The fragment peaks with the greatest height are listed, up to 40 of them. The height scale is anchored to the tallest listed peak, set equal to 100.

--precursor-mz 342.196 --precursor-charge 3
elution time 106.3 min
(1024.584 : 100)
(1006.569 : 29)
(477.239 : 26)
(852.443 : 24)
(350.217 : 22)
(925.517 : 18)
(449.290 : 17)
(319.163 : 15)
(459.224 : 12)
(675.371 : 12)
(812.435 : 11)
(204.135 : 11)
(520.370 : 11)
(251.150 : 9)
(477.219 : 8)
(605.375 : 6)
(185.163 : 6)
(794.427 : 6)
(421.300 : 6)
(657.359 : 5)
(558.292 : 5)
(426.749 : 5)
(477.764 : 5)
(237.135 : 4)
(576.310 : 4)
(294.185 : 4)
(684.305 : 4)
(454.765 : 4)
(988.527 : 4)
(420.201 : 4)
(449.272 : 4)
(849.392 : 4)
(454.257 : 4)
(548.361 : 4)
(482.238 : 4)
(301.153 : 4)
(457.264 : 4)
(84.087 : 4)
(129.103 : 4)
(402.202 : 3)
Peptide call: VIHVVGTN[Deamidated]GK (prob. 98%)
Formula: C45H77N13O14 | Monoisotopic mass: 1023.5713 Da | Measured neutral mass: 1023.566 Da | Stretches of unproven order: G9-K10
Marked peaks:
129.103	y1-H2O
185.163	a2
204.135	y2
237.135	HV internal
251.150	IH internal
294.185	b6-H2O(2+)
301.153	y3-H2O
319.163	y3
350.217	b3
402.202	y4-H2O
420.201	y4
449.290	b4
454.257	y9-H2O(2+)
459.224	y5-H2O
477.239	y5
548.361	b5
558.292	y6-H2O
576.310	y6
605.375	b6
657.359	y7-H2O
675.371	y7
794.427	y8-H2O
812.435	y8
925.517	y9
1024.584	p

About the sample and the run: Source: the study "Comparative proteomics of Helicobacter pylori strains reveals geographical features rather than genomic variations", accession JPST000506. Sample details: organism: Helicobacter pylori. The digest was prepared with trypsin.